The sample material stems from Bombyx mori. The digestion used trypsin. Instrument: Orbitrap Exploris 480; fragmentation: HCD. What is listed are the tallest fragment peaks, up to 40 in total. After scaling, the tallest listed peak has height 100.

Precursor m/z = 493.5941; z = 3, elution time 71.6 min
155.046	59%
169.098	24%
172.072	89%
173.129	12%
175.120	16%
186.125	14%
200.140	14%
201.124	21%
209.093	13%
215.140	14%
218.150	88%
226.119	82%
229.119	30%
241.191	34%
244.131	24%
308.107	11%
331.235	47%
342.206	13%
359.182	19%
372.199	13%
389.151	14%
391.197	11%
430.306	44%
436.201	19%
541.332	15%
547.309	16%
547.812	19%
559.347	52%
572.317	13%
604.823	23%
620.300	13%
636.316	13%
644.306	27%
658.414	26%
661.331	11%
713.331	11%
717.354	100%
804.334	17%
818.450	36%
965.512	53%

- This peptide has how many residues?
  The peptide is 13 residues long.

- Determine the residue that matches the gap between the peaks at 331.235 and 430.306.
  The step is 99.071; valine (V) has residue mass 99.068 and matches it.

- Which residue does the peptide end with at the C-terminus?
  K, that is, lysine.

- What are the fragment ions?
  218.150  y2 +AK
331.235  y3 +L
430.306  y4 +V
559.347  y5 +E
658.414  y6 +V
818.450  y7 +C[Carbamidomethyl]
965.512  y8 +F
547.309  y9++ +K
604.823  y10++ +D
172.072  b2 +GN
661.331  b6
200.140  y2-H2O
201.124  y2-NH3
541.332  y5-H2O
155.046  b2-NH3
644.306  b6-NH3
804.334  b7-NH3
229.119  internal-VE
244.131  internal-DK
308.107  internal-FC[Carbamidomethyl]
342.206  internal-EVL
389.151  internal-C[Carbamidomethyl]VE
391.197  internal-DKF
436.201  internal-KFC[Carbamidomethyl]
547.812  y9++ iso1

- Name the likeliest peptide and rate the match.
  GNVDKFC[Carbamidomethyl]VEVLAK
Assignment confidence: 99%